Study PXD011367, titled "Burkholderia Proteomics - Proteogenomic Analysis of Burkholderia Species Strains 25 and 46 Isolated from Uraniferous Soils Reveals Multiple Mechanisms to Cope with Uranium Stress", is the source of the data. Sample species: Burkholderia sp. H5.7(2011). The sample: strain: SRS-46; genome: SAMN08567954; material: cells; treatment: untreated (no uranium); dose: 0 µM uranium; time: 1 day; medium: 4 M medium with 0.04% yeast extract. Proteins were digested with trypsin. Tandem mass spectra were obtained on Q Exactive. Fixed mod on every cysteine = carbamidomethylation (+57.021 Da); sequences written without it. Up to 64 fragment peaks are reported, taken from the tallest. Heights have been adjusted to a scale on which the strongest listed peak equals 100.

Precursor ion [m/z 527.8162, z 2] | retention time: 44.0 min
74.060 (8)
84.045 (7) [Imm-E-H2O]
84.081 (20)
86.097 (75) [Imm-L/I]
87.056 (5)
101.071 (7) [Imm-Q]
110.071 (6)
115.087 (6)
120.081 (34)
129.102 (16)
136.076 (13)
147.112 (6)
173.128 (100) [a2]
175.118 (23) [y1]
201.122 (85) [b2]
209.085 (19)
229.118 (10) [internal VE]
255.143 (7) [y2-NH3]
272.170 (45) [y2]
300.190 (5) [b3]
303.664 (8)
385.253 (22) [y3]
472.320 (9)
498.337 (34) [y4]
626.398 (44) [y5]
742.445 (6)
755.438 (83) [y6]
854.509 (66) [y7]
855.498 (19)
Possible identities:
  SLVEQLLPR: 0.50
  SIVEQLLPR: 0.50
I/L variants: identical fragment masses.